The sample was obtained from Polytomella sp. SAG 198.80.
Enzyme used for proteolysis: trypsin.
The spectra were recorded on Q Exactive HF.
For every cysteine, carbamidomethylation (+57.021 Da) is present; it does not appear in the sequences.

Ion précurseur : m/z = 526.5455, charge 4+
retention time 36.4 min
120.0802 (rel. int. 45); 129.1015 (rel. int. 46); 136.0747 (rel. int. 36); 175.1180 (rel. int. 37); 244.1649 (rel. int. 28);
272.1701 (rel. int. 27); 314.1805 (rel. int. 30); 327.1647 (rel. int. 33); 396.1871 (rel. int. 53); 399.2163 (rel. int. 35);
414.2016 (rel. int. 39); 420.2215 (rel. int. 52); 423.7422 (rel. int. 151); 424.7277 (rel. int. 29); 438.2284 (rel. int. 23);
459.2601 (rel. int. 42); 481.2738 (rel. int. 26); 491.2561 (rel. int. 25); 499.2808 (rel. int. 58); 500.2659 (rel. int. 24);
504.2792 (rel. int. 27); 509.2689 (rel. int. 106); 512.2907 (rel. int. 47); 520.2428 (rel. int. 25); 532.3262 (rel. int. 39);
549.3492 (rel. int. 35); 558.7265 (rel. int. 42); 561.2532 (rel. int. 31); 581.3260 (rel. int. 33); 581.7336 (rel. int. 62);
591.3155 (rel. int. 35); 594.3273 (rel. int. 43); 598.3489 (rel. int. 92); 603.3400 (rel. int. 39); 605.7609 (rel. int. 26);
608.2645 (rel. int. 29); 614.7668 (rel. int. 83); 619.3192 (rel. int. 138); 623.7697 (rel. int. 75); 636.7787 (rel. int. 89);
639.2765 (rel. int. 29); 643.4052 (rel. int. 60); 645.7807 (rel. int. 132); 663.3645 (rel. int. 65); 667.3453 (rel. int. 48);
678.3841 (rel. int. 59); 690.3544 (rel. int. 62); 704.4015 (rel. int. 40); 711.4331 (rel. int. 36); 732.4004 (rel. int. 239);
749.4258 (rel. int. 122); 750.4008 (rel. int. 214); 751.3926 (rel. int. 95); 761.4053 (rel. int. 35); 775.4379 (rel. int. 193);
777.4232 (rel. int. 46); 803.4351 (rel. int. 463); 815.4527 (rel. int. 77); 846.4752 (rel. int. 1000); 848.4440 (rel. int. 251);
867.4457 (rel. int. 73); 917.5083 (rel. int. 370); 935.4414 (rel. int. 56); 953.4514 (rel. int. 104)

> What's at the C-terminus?
Arginine, symbol R.

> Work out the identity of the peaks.
mz,ion
120.0802,imm(F)
175.1180,y1
423.7422,y7²⁺
459.2601,y8²⁺
504.2792,int. EVFK
520.2428,b4
532.3262,y4-NH3
549.3492,y4
594.3273,y12²⁺
619.3192,b5
678.3841,y5
704.4015,a6
732.4004,b6
749.4258,y6
775.4379,a7
803.4351,b7
846.4752,y7
917.5083,y8

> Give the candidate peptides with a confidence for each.
  FRDTVLALGGGVAPAEVFKR (99%)

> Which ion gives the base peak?
The ion y7 accounts for m/z 846.4752: the last 7 residues (PAEVFKR), charge 1+.